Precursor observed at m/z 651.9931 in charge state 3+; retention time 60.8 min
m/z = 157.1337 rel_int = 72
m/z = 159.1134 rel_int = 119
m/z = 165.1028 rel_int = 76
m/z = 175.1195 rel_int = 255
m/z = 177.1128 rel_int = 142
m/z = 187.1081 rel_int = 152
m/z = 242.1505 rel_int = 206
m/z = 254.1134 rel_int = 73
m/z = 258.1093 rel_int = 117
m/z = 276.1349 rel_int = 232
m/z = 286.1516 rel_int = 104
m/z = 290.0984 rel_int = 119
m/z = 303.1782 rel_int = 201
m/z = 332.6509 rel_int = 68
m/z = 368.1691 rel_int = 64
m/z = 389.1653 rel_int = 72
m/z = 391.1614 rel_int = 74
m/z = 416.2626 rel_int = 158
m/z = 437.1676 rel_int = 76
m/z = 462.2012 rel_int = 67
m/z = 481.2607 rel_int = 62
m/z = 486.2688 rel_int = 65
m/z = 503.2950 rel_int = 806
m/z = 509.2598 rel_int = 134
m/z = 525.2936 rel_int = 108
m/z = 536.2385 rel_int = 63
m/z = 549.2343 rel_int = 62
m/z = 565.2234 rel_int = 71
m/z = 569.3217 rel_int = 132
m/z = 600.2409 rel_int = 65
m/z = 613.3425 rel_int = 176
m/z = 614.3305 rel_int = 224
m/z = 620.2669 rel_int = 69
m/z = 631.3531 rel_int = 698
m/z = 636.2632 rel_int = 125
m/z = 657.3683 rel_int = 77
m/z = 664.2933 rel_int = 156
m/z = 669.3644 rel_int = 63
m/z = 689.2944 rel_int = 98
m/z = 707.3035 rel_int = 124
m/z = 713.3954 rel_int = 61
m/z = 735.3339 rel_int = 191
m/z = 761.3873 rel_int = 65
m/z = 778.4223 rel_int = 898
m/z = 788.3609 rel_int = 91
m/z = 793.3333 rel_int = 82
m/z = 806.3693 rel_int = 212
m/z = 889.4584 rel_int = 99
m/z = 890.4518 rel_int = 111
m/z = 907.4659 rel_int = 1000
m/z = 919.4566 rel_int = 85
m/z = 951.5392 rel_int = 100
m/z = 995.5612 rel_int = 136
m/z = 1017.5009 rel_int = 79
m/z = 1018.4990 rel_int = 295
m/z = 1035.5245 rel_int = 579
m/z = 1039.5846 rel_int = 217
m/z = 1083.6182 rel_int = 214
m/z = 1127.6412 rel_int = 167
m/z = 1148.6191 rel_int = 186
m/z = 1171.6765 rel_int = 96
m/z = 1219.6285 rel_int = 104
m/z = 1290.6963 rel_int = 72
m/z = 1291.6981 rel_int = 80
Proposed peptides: {"VSSDFQAALQEFQSLQR": "confident, 99%"}
Precursor error: -0.9 ppm
Bonds covered: 14 of 16
Source protein: t-SNARE coiled-coil homology domain-containing protein (FUG_LOCUS474713, A0A2H3HG24)
Species: Gibberella zeae
Order taken from the database: V1-S2, S3-D4
Annotation:
159.11,a_2
175.12,y_1
187.11,b_2
242.15,LQ internal
258.11,QE internal
276.13,FQ internal
286.15,y_2-NH3
290.10,SSD internal
303.18,y_2
389.17,b_4
391.16,DFQ internal
416.26,y_3
437.17,SSDF internal
462.20,DFQA internal
486.27,y_4-NH3
503.30,y_4
509.26,y_8-H2O 2+
536.24,b_5
613.34,y_5-H2O
614.33,y_5-NH3
631.35,y_5
664.29,b_6
735.33,b_7
778.42,y_6
788.36,b_8-H2O
806.37,b_8
889.46,y_7-H2O
907.47,y_7
919.46,b_9
1018.50,y_8-NH3
1035.52,y_8
1148.62,y_9

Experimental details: The analysed material came from Fusarium graminearum. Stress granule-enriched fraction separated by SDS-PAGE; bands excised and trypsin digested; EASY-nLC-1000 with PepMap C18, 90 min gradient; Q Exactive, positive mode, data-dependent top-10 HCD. The sample: extract: stress granule-enriched fraction. Peptides were generated by digestion with trypsin. Instrument for these spectra: Q Exactive.